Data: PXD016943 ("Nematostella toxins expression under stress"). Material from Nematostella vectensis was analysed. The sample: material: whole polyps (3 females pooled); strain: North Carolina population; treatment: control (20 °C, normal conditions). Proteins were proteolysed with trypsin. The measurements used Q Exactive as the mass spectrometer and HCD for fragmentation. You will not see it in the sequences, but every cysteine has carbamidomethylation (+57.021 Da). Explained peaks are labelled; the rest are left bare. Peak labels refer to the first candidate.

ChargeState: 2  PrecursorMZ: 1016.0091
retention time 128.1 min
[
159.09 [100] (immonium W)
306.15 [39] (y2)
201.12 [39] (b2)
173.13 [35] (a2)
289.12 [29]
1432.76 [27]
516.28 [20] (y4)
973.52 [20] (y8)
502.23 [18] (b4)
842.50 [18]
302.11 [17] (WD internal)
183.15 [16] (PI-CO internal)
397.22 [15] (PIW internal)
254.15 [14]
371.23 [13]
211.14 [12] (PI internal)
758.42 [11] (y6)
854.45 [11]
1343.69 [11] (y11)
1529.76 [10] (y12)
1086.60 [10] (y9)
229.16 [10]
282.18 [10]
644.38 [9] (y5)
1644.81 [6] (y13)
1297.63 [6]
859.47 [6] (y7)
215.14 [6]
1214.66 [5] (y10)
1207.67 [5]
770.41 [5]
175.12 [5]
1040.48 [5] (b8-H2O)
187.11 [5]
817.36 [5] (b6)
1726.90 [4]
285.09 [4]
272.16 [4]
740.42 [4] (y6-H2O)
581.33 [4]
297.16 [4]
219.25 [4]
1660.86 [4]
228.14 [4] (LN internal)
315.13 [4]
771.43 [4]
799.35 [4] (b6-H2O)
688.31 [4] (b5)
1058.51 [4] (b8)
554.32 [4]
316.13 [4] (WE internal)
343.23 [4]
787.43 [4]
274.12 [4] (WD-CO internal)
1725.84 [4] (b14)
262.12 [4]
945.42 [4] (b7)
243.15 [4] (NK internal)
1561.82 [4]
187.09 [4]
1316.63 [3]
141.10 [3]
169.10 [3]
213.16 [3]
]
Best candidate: TVWDWEQLNTNKPIWT [99%]
Chemical formula: C95H135N23O27; Theoretical neutral mass: 2029.9898 Da; Mass error: +6.8 ppm; Bond coverage: 12 of 15; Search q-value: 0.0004; Species: Nematostella vectensis; Measured neutral mass: 2030.004 Da